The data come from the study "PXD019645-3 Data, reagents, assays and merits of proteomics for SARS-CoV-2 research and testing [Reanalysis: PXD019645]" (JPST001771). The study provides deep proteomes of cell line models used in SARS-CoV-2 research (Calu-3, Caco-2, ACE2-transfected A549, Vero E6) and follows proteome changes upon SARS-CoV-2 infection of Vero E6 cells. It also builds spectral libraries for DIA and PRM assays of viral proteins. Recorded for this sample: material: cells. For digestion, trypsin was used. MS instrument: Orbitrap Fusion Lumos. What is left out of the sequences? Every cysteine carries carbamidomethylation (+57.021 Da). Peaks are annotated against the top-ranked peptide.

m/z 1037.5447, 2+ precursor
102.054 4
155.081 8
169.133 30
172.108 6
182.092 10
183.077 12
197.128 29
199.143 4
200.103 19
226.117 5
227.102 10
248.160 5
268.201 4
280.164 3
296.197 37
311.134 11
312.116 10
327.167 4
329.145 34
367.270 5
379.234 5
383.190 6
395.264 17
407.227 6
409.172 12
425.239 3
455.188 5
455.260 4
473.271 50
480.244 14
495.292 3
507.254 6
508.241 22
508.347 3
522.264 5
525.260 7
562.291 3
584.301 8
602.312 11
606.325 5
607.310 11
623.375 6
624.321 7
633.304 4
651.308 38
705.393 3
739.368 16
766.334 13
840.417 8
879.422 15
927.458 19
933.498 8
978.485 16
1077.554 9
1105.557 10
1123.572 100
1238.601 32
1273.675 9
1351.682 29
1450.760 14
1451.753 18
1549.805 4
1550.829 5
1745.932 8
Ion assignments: 248.16: y2, 473.27: y4, 602.31: y5, 739.37: y6, 840.42: y7, 927.46: y8, 1123.57: y10, 562.29: y10++, 1238.60: y11, 1351.68: y12, 1450.76: y13, 1549.81: y14, 1745.93: y16, 200.10: b2, 329.15: b3, 525.26: b5, 455.26: y4-H2O, 584.30: y5-H2O, 1105.56: y10-H2O, 182.09: b2-H2O, 183.08: b2-NH3, 311.13: b3-H2O, 312.12: b3-NH3, 409.17: b4-NH3, 507.25: b5-H2O, 508.24: b5-NH3, 606.33: b6-H2O, 607.31: b6-NH3, 705.39: b7-H2O, 933.50: b9-H2O, 172.11: a2, 169.13: internal PV-CO, 197.13: internal PV, 199.14: internal VV, 226.12: internal PQ, 227.10: internal EP, 296.20: internal PVV, 327.17: internal PQT, 395.26: internal PVVV, 425.24: internal EPVV, 455.19: internal STHE, 508.35: internal PVVVL, 522.26: internal PVSTH, 623.38: internal PVVVLD, 651.31: internal PVSTHE, 102.05: immonium E, 1451.75: y13 isotope
Assignment: QAEPVVVLDPVSTHEPQTK [firm]
Mods: none | Elemental formula: C91H148N24O31 | Neutral mass: 2073.075 Da